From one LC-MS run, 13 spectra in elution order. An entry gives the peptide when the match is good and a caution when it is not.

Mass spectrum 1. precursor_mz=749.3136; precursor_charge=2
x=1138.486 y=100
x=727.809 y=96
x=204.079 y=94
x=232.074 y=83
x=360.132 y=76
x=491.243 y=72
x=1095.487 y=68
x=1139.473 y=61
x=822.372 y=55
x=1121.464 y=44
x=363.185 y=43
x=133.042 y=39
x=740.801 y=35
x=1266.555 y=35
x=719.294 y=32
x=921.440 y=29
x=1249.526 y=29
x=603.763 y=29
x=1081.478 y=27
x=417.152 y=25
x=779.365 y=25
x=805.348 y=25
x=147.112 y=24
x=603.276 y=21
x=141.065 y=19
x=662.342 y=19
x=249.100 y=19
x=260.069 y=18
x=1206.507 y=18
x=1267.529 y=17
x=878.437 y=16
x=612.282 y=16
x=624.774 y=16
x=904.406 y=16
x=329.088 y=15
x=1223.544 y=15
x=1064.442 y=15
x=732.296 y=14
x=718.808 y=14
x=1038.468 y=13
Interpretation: C(+57.02)AQGC(+57.02)VC(+57.02)K(+43.01)GASEK
Assignment confidence: very likely, 90%
Competing matches: none
Peak annotations:
x=1138.486 y=100 (y10)
x=727.809 y=96 (?)
x=204.079 y=94 (a2)
x=232.074 y=83 (b2)
x=360.132 y=76 (b3)
x=491.243 y=72 (y5)
x=1095.487 y=68 (?)
x=1139.473 y=61 (?)
x=822.372 y=55 (y7)
x=1121.464 y=44 (y10-NH3)
x=363.185 y=43 (y3)
x=133.042 y=39 (a1)
x=740.801 y=35 (precursor-NH3++)
x=1266.555 y=35 (y11)
x=719.294 y=32 (?)
x=921.440 y=29 (y8)
x=1249.526 y=29 (y11-NH3)
x=603.763 y=29 (?)
x=1081.478 y=27 (y9)
x=417.152 y=25 (b4)
x=779.365 y=25 (?)
x=805.348 y=25 (y7-NH3)
x=147.112 y=24 (y1)
x=603.276 y=21 (?)
x=141.065 y=19 (?)
x=662.342 y=19 (y6)
x=249.100 y=19 (?)
x=260.069 y=18 (?)
x=1206.507 y=18 (?)
x=1267.529 y=17 (?)
x=878.437 y=16 (?)
x=612.282 y=16 (?)
x=624.774 y=16 (y11-H2O++)
x=904.406 y=16 (y8-NH3)
x=329.088 y=15 (?)
x=1223.544 y=15 (?)
x=1064.442 y=15 (y9-NH3)
x=732.296 y=14 (?)
x=718.808 y=14 (?)
x=1038.468 y=13 (?)

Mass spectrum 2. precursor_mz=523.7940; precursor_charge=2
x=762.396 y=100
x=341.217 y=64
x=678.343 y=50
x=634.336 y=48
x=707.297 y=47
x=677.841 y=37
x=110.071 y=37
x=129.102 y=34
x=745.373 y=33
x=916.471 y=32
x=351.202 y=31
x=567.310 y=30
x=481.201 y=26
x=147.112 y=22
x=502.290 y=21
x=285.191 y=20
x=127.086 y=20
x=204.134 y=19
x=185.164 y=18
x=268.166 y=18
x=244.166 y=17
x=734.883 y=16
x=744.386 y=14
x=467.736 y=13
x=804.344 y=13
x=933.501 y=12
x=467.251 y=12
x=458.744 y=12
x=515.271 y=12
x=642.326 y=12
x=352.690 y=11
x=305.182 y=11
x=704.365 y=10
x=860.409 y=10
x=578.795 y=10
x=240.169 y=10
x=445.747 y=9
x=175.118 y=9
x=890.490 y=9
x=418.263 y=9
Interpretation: IK(+43.01)QSELSAK
Assignment confidence: very likely, 90%
Competing matches: none
Peak annotations:
x=762.396 y=100 (y7)
x=341.217 y=64 (?)
x=678.343 y=50 (?)
x=634.336 y=48 (y6)
x=707.297 y=47 (?)
x=677.841 y=37 (?)
x=110.071 y=37 (?)
x=129.102 y=34 (y1-H2O)
x=745.373 y=33 (y7-NH3)
x=916.471 y=32 (y8-NH3)
x=351.202 y=31 (?)
x=567.310 y=30 (?)
x=481.201 y=26 (?)
x=147.112 y=22 (y1)
x=502.290 y=21 (?)
x=285.191 y=20 (b2)
x=127.086 y=20 (?)
x=204.134 y=19 (?)
x=185.164 y=18 (?)
x=268.166 y=18 (b2-NH3)
x=244.166 y=17 (?)
x=734.883 y=16 (?)
x=744.386 y=14 (y7-H2O)
x=467.736 y=13 (?)
x=804.344 y=13 (?)
x=933.501 y=12 (y8)
x=467.251 y=12 (y8++)
x=458.744 y=12 (y8-NH3++)
x=515.271 y=12 (?)
x=642.326 y=12 (?)
x=352.690 y=11 (?)
x=305.182 y=11 (y3)
x=704.365 y=10 (?)
x=860.409 y=10 (?)
x=578.795 y=10 (?)
x=240.169 y=10 (?)
x=445.747 y=9 (?)
x=175.118 y=9 (?)
x=890.490 y=9 (?)
x=418.263 y=9 (y4)

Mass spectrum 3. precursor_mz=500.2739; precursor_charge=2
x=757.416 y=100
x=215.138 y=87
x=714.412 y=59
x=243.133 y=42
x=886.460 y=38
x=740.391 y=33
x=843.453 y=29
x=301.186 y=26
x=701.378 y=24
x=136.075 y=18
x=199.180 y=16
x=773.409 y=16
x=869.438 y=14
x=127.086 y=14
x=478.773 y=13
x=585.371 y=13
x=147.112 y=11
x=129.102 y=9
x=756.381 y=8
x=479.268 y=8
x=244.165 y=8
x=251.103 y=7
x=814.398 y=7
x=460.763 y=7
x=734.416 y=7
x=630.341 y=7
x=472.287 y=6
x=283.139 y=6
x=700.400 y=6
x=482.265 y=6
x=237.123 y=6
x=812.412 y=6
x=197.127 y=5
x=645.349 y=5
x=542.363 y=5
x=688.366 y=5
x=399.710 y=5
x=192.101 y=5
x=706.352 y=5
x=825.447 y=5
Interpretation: LEGDLK(+43.01)GPK
Assignment confidence: toss-up, 45%
Competing matches: IEGDLK(+43.01)GPK (toss-up, 45%)
Peak annotations for the leading candidate:
x=757.416 y=100 (y7)
x=215.138 y=87 (a2)
x=714.412 y=59 (?)
x=243.133 y=42 (b2)
x=886.460 y=38 (y8)
x=740.391 y=33 (y7-NH3)
x=843.453 y=29 (?)
x=301.186 y=26 (y3)
x=701.378 y=24 (?)
x=136.075 y=18 (?)
x=199.180 y=16 (?)
x=773.409 y=16 (?)
x=869.438 y=14 (y8-NH3)
x=127.086 y=14 (?)
x=478.773 y=13 (?)
x=585.371 y=13 (y5)
x=147.112 y=11 (y1)
x=129.102 y=9 (y1-H2O)
x=756.381 y=8 (b7)
x=479.268 y=8 (?)
x=244.165 y=8 (y2)
x=251.103 y=7 (?)
x=814.398 y=7 (?)
x=460.763 y=7 (?)
x=734.416 y=7 (?)
x=630.341 y=7 (?)
x=472.287 y=6 (y4)
x=283.139 y=6 (?)
x=700.400 y=6 (y6)
x=482.265 y=6 (?)
x=237.123 y=6 (?)
x=812.412 y=6 (?)
x=197.127 y=5 (?)
x=645.349 y=5 (?)
x=542.363 y=5 (?)
x=688.366 y=5 (?)
x=399.710 y=5 (?)
x=192.101 y=5 (?)
x=706.352 y=5 (?)
x=825.447 y=5 (?)

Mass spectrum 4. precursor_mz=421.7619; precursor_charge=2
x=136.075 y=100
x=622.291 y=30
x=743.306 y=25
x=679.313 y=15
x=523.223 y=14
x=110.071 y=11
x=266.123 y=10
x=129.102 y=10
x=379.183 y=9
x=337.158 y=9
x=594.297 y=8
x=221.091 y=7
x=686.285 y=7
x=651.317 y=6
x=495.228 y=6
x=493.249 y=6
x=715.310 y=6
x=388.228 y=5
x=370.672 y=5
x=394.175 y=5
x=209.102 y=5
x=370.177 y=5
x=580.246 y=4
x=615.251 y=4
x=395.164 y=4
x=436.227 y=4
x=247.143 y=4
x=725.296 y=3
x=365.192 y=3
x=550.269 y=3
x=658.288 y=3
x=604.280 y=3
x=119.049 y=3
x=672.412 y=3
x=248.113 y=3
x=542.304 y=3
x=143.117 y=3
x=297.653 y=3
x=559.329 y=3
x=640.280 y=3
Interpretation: VAIK(+43.01)VGGR
Assignment confidence: toss-up, 40%
Competing matches: none
Peak annotations:
x=136.075 y=100 (?)
x=622.291 y=30 (?)
x=743.306 y=25 (?)
x=679.313 y=15 (?)
x=523.223 y=14 (?)
x=110.071 y=11 (?)
x=266.123 y=10 (?)
x=129.102 y=10 (?)
x=379.183 y=9 (?)
x=337.158 y=9 (?)
x=594.297 y=8 (?)
x=221.091 y=7 (?)
x=686.285 y=7 (?)
x=651.317 y=6 (?)
x=495.228 y=6 (?)
x=493.249 y=6 (?)
x=715.310 y=6 (?)
x=388.228 y=5 (y4)
x=370.672 y=5 (?)
x=394.175 y=5 (?)
x=209.102 y=5 (?)
x=370.177 y=5 (?)
x=580.246 y=4 (?)
x=615.251 y=4 (?)
x=395.164 y=4 (?)
x=436.227 y=4 (?)
x=247.143 y=4 (?)
x=725.296 y=3 (?)
x=365.192 y=3 (?)
x=550.269 y=3 (?)
x=658.288 y=3 (?)
x=604.280 y=3 (?)
x=119.049 y=3 (?)
x=672.412 y=3 (y6)
x=248.113 y=3 (?)
x=542.304 y=3 (y5-NH3)
x=143.117 y=3 (a2)
x=297.653 y=3 (?)
x=559.329 y=3 (y5)
x=640.280 y=3 (?)

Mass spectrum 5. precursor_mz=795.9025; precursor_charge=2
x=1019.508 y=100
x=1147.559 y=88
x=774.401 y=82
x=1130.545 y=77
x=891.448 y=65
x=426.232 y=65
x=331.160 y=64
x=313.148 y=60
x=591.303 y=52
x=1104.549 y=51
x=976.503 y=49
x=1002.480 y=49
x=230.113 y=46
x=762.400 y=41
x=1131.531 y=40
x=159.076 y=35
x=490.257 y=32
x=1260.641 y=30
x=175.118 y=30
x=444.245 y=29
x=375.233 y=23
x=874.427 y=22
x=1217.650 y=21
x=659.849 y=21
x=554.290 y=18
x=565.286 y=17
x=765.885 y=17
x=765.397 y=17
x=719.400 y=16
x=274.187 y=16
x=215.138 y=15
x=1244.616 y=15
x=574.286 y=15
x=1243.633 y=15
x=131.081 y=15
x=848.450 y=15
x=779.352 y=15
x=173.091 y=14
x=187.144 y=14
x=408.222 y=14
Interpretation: SAATLQQEK(+43.01)TDTVR
Assignment confidence: very likely, 90%
Competing matches: none
Peak annotations:
x=1019.508 y=100 (y8)
x=1147.559 y=88 (y9)
x=774.401 y=82 (?)
x=1130.545 y=77 (y9-NH3)
x=891.448 y=65 (y7)
x=426.232 y=65 (b5-H2O)
x=331.160 y=64 (b4)
x=313.148 y=60 (b4-H2O)
x=591.303 y=52 (y5)
x=1104.549 y=51 (?)
x=976.503 y=49 (?)
x=1002.480 y=49 (y8-NH3)
x=230.113 y=46 (b3)
x=762.400 y=41 (y6)
x=1131.531 y=40 (?)
x=159.076 y=35 (b2)
x=490.257 y=32 (y4)
x=1260.641 y=30 (y10)
x=175.118 y=30 (y1)
x=444.245 y=29 (b5)
x=375.233 y=23 (y3)
x=874.427 y=22 (y7-NH3)
x=1217.650 y=21 (?)
x=659.849 y=21 (?)
x=554.290 y=18 (b6-H2O)
x=565.286 y=17 (y9-H2O++)
x=765.885 y=17 (?)
x=765.397 y=17 (?)
x=719.400 y=16 (?)
x=274.187 y=16 (y2)
x=215.138 y=15 (int. TL)
x=1244.616 y=15 (?)
x=574.286 y=15 (y9++)
x=1243.633 y=15 (y10-NH3)
x=131.081 y=15 (a2)
x=848.450 y=15 (?)
x=779.352 y=15 (?)
x=173.091 y=14 (int. AT)
x=187.144 y=14 (int. TL-CO)
x=408.222 y=14 (?)

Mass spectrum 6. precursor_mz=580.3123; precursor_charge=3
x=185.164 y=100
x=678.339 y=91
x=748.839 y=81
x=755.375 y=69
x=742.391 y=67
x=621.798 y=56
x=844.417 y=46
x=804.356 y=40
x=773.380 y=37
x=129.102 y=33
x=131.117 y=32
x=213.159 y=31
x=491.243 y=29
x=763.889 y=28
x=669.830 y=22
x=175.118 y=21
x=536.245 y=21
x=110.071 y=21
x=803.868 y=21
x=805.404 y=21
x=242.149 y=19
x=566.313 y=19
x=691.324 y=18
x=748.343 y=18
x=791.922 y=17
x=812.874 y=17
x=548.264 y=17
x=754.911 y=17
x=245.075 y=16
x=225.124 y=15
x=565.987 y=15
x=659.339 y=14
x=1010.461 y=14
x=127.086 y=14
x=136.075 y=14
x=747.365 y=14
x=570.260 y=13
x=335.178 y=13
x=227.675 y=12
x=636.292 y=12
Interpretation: LVK(+43.01)LFNHANQEVQR
Assignment confidence: very likely, 85%
Competing matches: none
Peak annotations:
x=185.164 y=100 (a2)
x=678.339 y=91 (y11++)
x=748.839 y=81 (?)
x=755.375 y=69 (y6-H2O)
x=742.391 y=67 (?)
x=621.798 y=56 (y10++)
x=844.417 y=46 (y7)
x=804.356 y=40 (?)
x=773.380 y=37 (y6)
x=129.102 y=33 (?)
x=131.117 y=32 (?)
x=213.159 y=31 (b2)
x=491.243 y=29 (y8++)
x=763.889 y=28 (y12++)
x=669.830 y=22 (y11-NH3++)
x=175.118 y=21 (y1)
x=536.245 y=21 (?)
x=110.071 y=21 (H immonium)
x=803.868 y=21 (?)
x=805.404 y=21 (?)
x=242.149 y=19 (?)
x=566.313 y=19 (?)
x=691.324 y=18 (?)
x=748.343 y=18 (?)
x=791.922 y=17 (?)
x=812.874 y=17 (?)
x=548.264 y=17 (y9++)
x=754.911 y=17 (?)
x=245.075 y=16 (?)
x=225.124 y=15 (?)
x=565.987 y=15 (?)
x=659.339 y=14 (y5)
x=1010.461 y=14 (?)
x=127.086 y=14 (?)
x=136.075 y=14 (?)
x=747.365 y=14 (?)
x=570.260 y=13 (?)
x=335.178 y=13 (?)
x=227.675 y=12 (?)
x=636.292 y=12 (?)

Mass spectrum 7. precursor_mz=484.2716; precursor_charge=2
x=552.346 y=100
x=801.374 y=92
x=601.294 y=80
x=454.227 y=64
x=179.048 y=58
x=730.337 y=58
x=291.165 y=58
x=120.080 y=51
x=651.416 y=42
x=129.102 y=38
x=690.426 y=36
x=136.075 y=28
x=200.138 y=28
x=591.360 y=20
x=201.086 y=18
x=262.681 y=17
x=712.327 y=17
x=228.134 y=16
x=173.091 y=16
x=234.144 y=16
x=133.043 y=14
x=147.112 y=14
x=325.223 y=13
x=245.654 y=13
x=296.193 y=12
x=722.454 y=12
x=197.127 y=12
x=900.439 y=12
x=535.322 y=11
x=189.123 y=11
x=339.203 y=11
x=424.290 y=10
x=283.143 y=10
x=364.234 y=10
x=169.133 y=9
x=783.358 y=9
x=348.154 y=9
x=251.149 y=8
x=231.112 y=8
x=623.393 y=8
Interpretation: LHIVQVVC(+57.02)
Assignment confidence: likely, 70%
Competing matches: none
Peak annotations:
x=552.346 y=100 (?)
x=801.374 y=92 (?)
x=601.294 y=80 (?)
x=454.227 y=64 (?)
x=179.048 y=58 (y1)
x=730.337 y=58 (?)
x=291.165 y=58 (?)
x=120.080 y=51 (?)
x=651.416 y=42 (?)
x=129.102 y=38 (?)
x=690.426 y=36 (b6)
x=136.075 y=28 (?)
x=200.138 y=28 (?)
x=591.360 y=20 (b5)
x=201.086 y=18 (?)
x=262.681 y=17 (?)
x=712.327 y=17 (?)
x=228.134 y=16 (?)
x=173.091 y=16 (?)
x=234.144 y=16 (?)
x=133.043 y=14 (C(cam) immonium)
x=147.112 y=14 (?)
x=325.223 y=13 (?)
x=245.654 y=13 (?)
x=296.193 y=12 (?)
x=722.454 y=12 (?)
x=197.127 y=12 (?)
x=900.439 y=12 (?)
x=535.322 y=11 (?)
x=189.123 y=11 (?)
x=339.203 y=11 (?)
x=424.290 y=10 (?)
x=283.143 y=10 (?)
x=364.234 y=10 (b3)
x=169.133 y=9 (?)
x=783.358 y=9 (?)
x=348.154 y=9 (?)
x=251.149 y=8 (b2)
x=231.112 y=8 (?)
x=623.393 y=8 (?)

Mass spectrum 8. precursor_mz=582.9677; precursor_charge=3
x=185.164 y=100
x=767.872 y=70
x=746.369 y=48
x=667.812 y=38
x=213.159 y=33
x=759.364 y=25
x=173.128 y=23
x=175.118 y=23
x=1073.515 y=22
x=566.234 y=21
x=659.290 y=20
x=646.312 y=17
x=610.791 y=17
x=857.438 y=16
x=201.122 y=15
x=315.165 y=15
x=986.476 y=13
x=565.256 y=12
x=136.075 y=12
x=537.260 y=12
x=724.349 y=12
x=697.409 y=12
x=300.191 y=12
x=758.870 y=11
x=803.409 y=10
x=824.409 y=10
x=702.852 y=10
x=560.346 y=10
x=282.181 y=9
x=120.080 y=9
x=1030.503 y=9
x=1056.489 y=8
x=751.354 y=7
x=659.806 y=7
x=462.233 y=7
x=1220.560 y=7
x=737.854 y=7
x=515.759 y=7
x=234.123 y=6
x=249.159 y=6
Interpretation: VLSLNFSEC(+57.02)HTK(+43.01)IR
Assignment confidence: very likely, 85%
Competing matches: none
Peak annotations:
x=185.164 y=100 (a2)
x=767.872 y=70 (y12++)
x=746.369 y=48 (?)
x=667.812 y=38 (y10++)
x=213.159 y=33 (b2)
x=759.364 y=25 (y12-NH3++)
x=173.128 y=23 (int. LS-CO)
x=175.118 y=23 (y1)
x=1073.515 y=22 (y8)
x=566.234 y=21 (?)
x=659.290 y=20 (y10-NH3++)
x=646.312 y=17 (?)
x=610.791 y=17 (y9++)
x=857.438 y=16 (y6)
x=201.122 y=15 (int. LS)
x=315.165 y=15 (int. SLN)
x=986.476 y=13 (y7)
x=565.256 y=12 (?)
x=136.075 y=12 (?)
x=537.260 y=12 (y8++)
x=724.349 y=12 (y11++)
x=697.409 y=12 (y5)
x=300.191 y=12 (b3)
x=758.870 y=11 (y12-H2O++)
x=803.409 y=10 (?)
x=824.409 y=10 (y13++)
x=702.852 y=10 (?)
x=560.346 y=10 (y4)
x=282.181 y=9 (b3-H2O)
x=120.080 y=9 (F immonium)
x=1030.503 y=9 (?)
x=1056.489 y=8 (y8-NH3)
x=751.354 y=7 (?)
x=659.806 y=7 (?)
x=462.233 y=7 (int. SLNF)
x=1220.560 y=7 (y9)
x=737.854 y=7 (?)
x=515.759 y=7 (?)
x=234.123 y=6 (?)
x=249.159 y=6 (?)

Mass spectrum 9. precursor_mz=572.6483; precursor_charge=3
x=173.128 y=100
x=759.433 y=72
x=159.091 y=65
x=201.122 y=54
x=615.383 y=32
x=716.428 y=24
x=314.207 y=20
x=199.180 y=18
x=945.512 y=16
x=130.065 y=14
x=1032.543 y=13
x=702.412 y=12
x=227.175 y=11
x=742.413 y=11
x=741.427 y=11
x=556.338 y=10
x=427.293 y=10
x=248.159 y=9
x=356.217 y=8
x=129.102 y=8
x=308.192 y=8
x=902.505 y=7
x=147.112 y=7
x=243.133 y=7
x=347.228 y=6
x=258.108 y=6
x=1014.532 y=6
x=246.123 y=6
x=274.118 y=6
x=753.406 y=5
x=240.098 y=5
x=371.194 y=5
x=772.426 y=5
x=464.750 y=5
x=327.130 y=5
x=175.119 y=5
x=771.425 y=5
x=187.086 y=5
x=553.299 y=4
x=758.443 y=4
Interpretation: TVIIEQSWGSPK(+43.01)VTK
Assignment confidence: very likely, 90%
Competing matches: none
Peak annotations:
x=173.128 y=100 (a2)
x=759.433 y=72 (y7)
x=159.091 y=65 (W immonium)
x=201.122 y=54 (b2)
x=615.383 y=32 (y5)
x=716.428 y=24 (?)
x=314.207 y=20 (b3)
x=199.180 y=18 (int. II-CO)
x=945.512 y=16 (y8)
x=130.065 y=14 (?)
x=1032.543 y=13 (y9)
x=702.412 y=12 (y6)
x=227.175 y=11 (int. II)
x=742.413 y=11 (y7-NH3)
x=741.427 y=11 (y7-H2O)
x=556.338 y=10 (b5)
x=427.293 y=10 (b4)
x=248.159 y=9 (y2)
x=356.217 y=8 (int. IIE)
x=129.102 y=8 (y1-H2O)
x=308.192 y=8 (y5++)
x=902.505 y=7 (?)
x=147.112 y=7 (y1)
x=243.133 y=7 (int. IE)
x=347.228 y=6 (y3)
x=258.108 y=6 (int. EQ)
x=1014.532 y=6 (b9)
x=246.123 y=6 (int. SW-CO)
x=274.118 y=6 (int. SW)
x=753.406 y=5 (b7-H2O)
x=240.098 y=5 (int. EQ-H2O)
x=371.194 y=5 (int. IEQ)
x=772.426 y=5 (?)
x=464.750 y=5 (y8-NH3++)
x=327.130 y=5 (?)
x=175.119 y=5 (?)
x=771.425 y=5 (b7)
x=187.086 y=5 (?)
x=553.299 y=4 (?)
x=758.443 y=4 (?)

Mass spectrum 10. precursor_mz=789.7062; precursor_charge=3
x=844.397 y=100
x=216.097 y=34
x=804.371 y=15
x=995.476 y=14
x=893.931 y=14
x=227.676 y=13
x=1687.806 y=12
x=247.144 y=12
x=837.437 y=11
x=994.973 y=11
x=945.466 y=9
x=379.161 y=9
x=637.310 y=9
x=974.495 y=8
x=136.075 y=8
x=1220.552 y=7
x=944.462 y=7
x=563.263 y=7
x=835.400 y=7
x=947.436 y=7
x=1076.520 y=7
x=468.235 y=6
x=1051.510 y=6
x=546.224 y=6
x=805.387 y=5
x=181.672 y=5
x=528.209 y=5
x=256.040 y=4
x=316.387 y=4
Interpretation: TNYTTVPQELMDHSISPFMR
Assignment confidence: very likely, 90%
Competing matches: none
Peak annotations:
x=844.397 y=100 (y14++)
x=216.097 y=34 (b2)
x=804.371 y=15 (?)
x=995.476 y=14 (y17++ iso1)
x=893.931 y=14 (y15++)
x=227.676 y=13 (?)
x=1687.806 y=12 (y14)
x=247.144 y=12 (?)
x=837.437 y=11 (y7)
x=994.973 y=11 (y17++)
x=945.466 y=9 (?)
x=379.161 y=9 (b3)
x=637.310 y=9 (y5)
x=974.495 y=8 (y8)
x=136.075 y=8 (Y immonium)
x=1220.552 y=7 (y10)
x=944.462 y=7 (y16++)
x=563.263 y=7 (?)
x=835.400 y=7 (y14-H2O++)
x=947.436 y=7 (?)
x=1076.520 y=7 (y18++)
x=468.235 y=6 (?)
x=1051.510 y=6 (?)
x=546.224 y=6 (?)
x=805.387 y=5 (?)
x=181.672 y=5 (?)
x=528.209 y=5 (?)
x=256.040 y=4 (?)
x=316.387 y=4 (?)

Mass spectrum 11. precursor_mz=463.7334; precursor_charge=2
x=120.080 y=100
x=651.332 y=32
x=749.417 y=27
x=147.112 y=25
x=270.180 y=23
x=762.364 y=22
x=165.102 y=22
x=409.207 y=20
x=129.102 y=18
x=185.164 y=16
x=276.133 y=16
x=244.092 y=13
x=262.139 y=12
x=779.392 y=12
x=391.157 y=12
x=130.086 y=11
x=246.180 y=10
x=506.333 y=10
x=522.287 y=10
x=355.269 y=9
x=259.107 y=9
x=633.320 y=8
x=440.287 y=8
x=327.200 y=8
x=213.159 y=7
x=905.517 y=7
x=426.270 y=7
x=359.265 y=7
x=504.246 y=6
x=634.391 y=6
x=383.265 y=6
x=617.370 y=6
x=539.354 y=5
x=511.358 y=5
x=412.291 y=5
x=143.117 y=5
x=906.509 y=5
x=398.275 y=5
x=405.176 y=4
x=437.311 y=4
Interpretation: FQEIFDK
Assignment confidence: near certain, 99%
Competing matches: none
Peak annotations:
x=120.080 y=100 (F immonium)
x=651.332 y=32 (y5)
x=749.417 y=27 (?)
x=147.112 y=25 (y1)
x=270.180 y=23 (?)
x=762.364 y=22 (y6-NH3)
x=165.102 y=22 (?)
x=409.207 y=20 (y3)
x=129.102 y=18 (y1-H2O)
x=185.164 y=16 (?)
x=276.133 y=16 (b2)
x=244.092 y=13 (?)
x=262.139 y=12 (y2)
x=779.392 y=12 (y6)
x=391.157 y=12 (?)
x=130.086 y=11 (y1-NH3)
x=246.180 y=10 (?)
x=506.333 y=10 (?)
x=522.287 y=10 (y4)
x=355.269 y=9 (?)
x=259.107 y=9 (b2-NH3)
x=633.320 y=8 (y5-H2O)
x=440.287 y=8 (?)
x=327.200 y=8 (?)
x=213.159 y=7 (?)
x=905.517 y=7 (?)
x=426.270 y=7 (?)
x=359.265 y=7 (?)
x=504.246 y=6 (?)
x=634.391 y=6 (?)
x=383.265 y=6 (?)
x=617.370 y=6 (?)
x=539.354 y=5 (?)
x=511.358 y=5 (?)
x=412.291 y=5 (?)
x=143.117 y=5 (?)
x=906.509 y=5 (?)
x=398.275 y=5 (?)
x=405.176 y=4 (b3)
x=437.311 y=4 (?)

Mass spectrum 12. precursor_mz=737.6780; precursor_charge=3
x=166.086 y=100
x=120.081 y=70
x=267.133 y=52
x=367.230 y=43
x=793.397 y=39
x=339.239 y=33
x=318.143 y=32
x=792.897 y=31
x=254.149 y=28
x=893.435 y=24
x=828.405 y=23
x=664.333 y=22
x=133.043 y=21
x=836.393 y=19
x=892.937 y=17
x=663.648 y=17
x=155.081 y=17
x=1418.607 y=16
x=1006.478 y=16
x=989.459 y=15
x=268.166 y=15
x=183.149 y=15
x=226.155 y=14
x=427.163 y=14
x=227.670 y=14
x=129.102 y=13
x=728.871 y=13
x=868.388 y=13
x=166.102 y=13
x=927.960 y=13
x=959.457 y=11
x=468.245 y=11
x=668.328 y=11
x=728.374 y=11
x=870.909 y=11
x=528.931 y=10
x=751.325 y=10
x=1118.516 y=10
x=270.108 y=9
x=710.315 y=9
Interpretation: IPGVPW(+31.99)C(+57.02)FKPLQEAEC(+57.02)TF
Assignment confidence: very likely, 85%
Competing matches: none
Peak annotations:
x=166.086 y=100 (y1)
x=120.081 y=70 (F immonium)
x=267.133 y=52 (y2)
x=367.230 y=43 (b4)
x=793.397 y=39 (b13++ iso1)
x=339.239 y=33 (a4)
x=318.143 y=32 (?)
x=792.897 y=31 (b13++)
x=254.149 y=28 (int. PGV)
x=893.435 y=24 (b15++ iso1)
x=828.405 y=23 (b14++)
x=664.333 y=22 (?)
x=133.043 y=21 (C(cam) immonium)
x=836.393 y=19 (?)
x=892.937 y=17 (b15++)
x=663.648 y=17 (?)
x=155.081 y=17 (int. PG)
x=1418.607 y=16 (?)
x=1006.478 y=16 (?)
x=989.459 y=15 (b8)
x=268.166 y=15 (b3)
x=183.149 y=15 (a2)
x=226.155 y=14 (int. KP)
x=427.163 y=14 (y3)
x=227.670 y=14 (?)
x=129.102 y=13 (?)
x=728.871 y=13 (b12++ iso1)
x=868.388 y=13 (?)
x=166.102 y=13 (?)
x=927.960 y=13 (?)
x=959.457 y=11 (?)
x=468.245 y=11 (int. PLQE)
x=668.328 y=11 (int. PLQEAE)
x=728.374 y=11 (b12++)
x=870.909 y=11 (?)
x=528.931 y=10 (?)
x=751.325 y=10 (int. PW(+31.99)C(+57.02)FK)
x=1118.516 y=10 (?)
x=270.108 y=9 (?)
x=710.315 y=9 (?)

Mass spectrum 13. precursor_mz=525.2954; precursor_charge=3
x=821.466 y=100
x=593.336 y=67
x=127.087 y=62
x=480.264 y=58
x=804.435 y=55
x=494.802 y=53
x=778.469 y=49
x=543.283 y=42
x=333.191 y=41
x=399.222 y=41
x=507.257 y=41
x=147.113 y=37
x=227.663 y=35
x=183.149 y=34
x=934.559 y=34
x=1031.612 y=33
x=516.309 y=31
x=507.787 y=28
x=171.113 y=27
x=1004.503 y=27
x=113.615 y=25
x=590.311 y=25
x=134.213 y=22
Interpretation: SGPTSLPLGK(+43.01)LFWK
Assignment confidence: very likely, 90%
Competing matches: none
Peak annotations:
x=821.466 y=100 (y6)
x=593.336 y=67 (?)
x=127.087 y=62 (?)
x=480.264 y=58 (y3)
x=804.435 y=55 (y6-NH3)
x=494.802 y=53 (?)
x=778.469 y=49 (?)
x=543.283 y=42 (b6)
x=333.191 y=41 (y2)
x=399.222 y=41 (?)
x=507.257 y=41 (?)
x=147.113 y=37 (y1)
x=227.663 y=35 (?)
x=183.149 y=34 (?)
x=934.559 y=34 (y7)
x=1031.612 y=33 (y8)
x=516.309 y=31 (y8++)
x=507.787 y=28 (y8-NH3++)
x=171.113 y=27 (int. LG)
x=1004.503 y=27 (?)
x=113.615 y=25 (?)
x=590.311 y=25 (?)
x=134.213 y=22 (?)

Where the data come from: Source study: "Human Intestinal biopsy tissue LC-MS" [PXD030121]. The origin of the sample is Homo sapiens. Biopsy ground in liquid nitrogen, TCA/acetone precipitation, urea solubilisation, reduction/alkylation, trypsin digestion; EASY-nLC 1200 nanoflow LC, Orbitrap Exploris 480, label-free. Sample conditions: material: colon biopsy tissue; clinical group: severe ulcerative colitis; treatment: none (no infliximab history). Cleavage enzyme: trypsin. Which instrument and fragmentation? Orbitrap Exploris 480 and HCD.